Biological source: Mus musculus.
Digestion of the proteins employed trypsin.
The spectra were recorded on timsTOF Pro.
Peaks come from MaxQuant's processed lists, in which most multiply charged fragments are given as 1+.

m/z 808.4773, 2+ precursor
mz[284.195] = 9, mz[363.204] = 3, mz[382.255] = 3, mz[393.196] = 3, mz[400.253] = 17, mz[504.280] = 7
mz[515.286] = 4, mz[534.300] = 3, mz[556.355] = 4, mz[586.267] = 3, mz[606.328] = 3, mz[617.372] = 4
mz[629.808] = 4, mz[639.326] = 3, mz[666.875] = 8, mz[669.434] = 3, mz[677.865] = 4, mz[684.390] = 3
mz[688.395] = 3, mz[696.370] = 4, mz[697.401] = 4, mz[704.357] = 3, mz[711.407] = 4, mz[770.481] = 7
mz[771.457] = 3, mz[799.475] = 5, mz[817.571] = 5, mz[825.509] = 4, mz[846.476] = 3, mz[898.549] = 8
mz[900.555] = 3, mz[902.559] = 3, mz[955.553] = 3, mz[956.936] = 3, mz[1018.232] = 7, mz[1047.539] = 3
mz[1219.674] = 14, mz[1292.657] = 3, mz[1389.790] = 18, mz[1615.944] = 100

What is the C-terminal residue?
Lysine (K)

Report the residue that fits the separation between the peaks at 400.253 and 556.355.
The gap amounts to 156.102; the matching residue is arginine (R) at residue mass 156.101.

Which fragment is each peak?
284.195,b_3
400.253,y_4
556.355,y_5
617.372,b_6
666.875,y_12++
669.434,y_6
770.481,y_7
799.475,precursor-H2O++
846.476,b_8
898.549,y_8
1219.674,y_11
1389.790,y_13
1615.944,precursor

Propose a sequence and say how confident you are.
{"LIGLGYTQTLRPGVK": "very high, 99%"}

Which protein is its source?
Non-selective voltage-gated ion channel VDAC3 (Vdac3, Q60931), residues 242 to 256.